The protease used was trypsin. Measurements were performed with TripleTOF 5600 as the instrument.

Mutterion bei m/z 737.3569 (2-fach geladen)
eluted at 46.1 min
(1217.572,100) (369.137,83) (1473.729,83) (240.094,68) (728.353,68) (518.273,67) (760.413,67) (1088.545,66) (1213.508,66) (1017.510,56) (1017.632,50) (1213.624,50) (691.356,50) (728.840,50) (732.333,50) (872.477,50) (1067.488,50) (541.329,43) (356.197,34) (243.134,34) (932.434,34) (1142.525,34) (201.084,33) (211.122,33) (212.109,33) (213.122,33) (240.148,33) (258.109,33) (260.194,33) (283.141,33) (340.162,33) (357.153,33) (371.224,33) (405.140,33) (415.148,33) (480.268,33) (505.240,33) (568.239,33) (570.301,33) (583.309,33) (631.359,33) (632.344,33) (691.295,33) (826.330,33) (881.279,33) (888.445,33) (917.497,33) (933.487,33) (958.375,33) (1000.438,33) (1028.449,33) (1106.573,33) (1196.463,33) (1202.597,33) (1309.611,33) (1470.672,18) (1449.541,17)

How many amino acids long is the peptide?
A total of 12 residues.

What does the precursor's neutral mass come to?
The m/z less the proton mass (1.00728), all multiplied by 2, is 1472.699 Da.

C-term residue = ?
Lysine, written K.

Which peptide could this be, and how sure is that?
QQEAEQELEELK
Confidence in the match: confident

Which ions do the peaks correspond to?
260.194 is y2 +LK, 518.273 is y4 +EE, 631.359 is y5 +L, 760.413 is y6 +E, 888.445 is y7 +Q, 1017.510 is y8 +E, 1088.545 is y9 +A, 1217.572 is y10 +E, 371.224 is y3-H2O, 240.094 is b2-NH3, 369.137 is b3-NH3, 568.239 is b5-H2O, 826.330 is b7-NH3, 1309.611 is b11-H2O, 728.353 is precursor-H2O^2, 728.840 is precursor-NH3^2

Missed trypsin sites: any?
None were missed.

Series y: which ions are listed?
y2, y4, y5, y6, y7, y8, y9 and y10.